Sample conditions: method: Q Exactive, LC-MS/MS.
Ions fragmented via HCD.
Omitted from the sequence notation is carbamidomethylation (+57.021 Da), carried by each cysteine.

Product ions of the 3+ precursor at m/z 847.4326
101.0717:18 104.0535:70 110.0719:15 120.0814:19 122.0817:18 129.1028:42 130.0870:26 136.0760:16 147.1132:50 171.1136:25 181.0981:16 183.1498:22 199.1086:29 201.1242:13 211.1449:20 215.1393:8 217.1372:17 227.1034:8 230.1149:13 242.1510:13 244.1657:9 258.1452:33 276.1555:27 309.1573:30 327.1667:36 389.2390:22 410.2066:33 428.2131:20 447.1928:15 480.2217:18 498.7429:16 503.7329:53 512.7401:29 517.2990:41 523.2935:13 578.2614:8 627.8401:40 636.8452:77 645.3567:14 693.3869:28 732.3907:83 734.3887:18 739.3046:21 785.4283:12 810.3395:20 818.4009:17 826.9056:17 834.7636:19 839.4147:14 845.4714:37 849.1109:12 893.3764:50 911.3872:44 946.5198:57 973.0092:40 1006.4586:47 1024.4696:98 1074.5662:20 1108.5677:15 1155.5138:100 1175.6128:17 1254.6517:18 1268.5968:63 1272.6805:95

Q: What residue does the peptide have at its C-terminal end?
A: Lysine (K).

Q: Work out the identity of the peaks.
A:
m/z 147.1132: y1
m/z 276.1555: y2
m/z 389.2390: y3
m/z 517.2990: y5
m/z 645.3567: y6
m/z 732.3907: y7
m/z 845.4714: y8
m/z 946.5198: y9
m/z 1272.6805: y12
m/z 636.8452: y12^2+
m/z 693.3869: y13^2+
m/z 480.2217: b5
m/z 739.3046: b8
m/z 810.3395: b9
m/z 911.3872: b10
m/z 1024.4696: b11
m/z 512.7401: b11^2+
m/z 1155.5138: b12
m/z 578.2614: b12^2+
m/z 1268.5968: b13
m/z 129.1028: y1-H2O
m/z 130.0870: y1-NH3
m/z 258.1452: y2-H2O
m/z 627.8401: y12-H2O^2+
m/z 893.3764: b10-H2O
m/z 447.1928: b10-H2O^2+
m/z 1006.4586: b11-H2O
m/z 503.7329: b11-H2O^2+
m/z 171.1136: internal-PT-CO
m/z 181.0981: internal-PT-H2O
m/z 183.1498: internal-LP-CO
m/z 199.1086: internal-PT
m/z 201.1242: internal-IS
m/z 211.1449: internal-LP
m/z 215.1393: internal-TL
m/z 230.1149: internal-TQ
m/z 242.1510: internal-GAI
m/z 309.1573: internal-PTQ-H2O
m/z 327.1667: internal-PTQ
m/z 428.2131: internal-PTQT
m/z 101.0717: imm. Q
m/z 104.0535: imm. M
m/z 110.0719: imm. H

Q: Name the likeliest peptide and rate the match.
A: DAGVHSGDATLMLPTQTISQGAIEK
Est. probability: 0.99
Other possibilities: nothing close

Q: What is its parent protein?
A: Carbamoyl-phosphate synthase [ammonia], mitochondrial (CPS1, P31327), residues 1198 to 1222.

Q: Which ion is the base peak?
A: At m/z 1155.5138: b12, corresponding to the first 12 residues (DAGVHSGDATLM), charge 1+.

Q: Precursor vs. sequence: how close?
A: Theory gives m/z 847.4269; the error is then +6.7 ppm.

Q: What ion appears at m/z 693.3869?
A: Ion: y13^2+. m/z: 693.3869. Corresponds to the last 13 residues (LPTQTISQGAIEK), charge 2+.